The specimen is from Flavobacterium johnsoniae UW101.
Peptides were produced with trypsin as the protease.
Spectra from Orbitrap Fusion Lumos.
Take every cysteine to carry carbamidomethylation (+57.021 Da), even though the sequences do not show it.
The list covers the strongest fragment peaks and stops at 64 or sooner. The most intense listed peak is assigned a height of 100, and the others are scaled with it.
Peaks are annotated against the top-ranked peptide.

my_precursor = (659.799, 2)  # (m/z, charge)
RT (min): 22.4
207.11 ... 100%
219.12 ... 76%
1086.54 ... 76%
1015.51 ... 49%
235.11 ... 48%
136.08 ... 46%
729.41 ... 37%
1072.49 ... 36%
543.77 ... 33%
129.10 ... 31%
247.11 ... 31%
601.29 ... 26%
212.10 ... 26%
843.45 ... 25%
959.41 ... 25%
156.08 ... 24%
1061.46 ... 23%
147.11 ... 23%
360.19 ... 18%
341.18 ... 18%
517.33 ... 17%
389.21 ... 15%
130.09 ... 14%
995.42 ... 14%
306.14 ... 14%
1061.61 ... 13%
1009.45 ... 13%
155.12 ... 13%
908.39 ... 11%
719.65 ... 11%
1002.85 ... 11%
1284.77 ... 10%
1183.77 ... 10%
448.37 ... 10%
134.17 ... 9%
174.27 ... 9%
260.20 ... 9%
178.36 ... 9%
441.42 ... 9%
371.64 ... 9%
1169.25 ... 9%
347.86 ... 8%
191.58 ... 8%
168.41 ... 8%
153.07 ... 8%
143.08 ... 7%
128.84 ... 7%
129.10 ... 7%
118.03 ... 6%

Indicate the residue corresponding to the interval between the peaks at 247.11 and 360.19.
The spacing comes out at 113.08. That corresponds to leucine or isoleucine (L/I), residue mass 113.08.

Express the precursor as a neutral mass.
First m/z − 1.00728, then × 2: 1317.583 Da.

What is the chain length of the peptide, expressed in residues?
It contains 11 residues.

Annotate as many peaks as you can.
y1 +K 147.11 | y3 +NQ 389.21 | y5 +PD 601.29 | y8 +EDN 959.41 | y9 +I 1072.49 | b2 +M[Oxidation]V 247.11 | b3 +I 360.19 | y1-H2O 129.10 | y1-NH3 130.09 | a2 219.12

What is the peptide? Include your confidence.
M[Oxidation]VIEDNPDNQK
Confidence: almost certain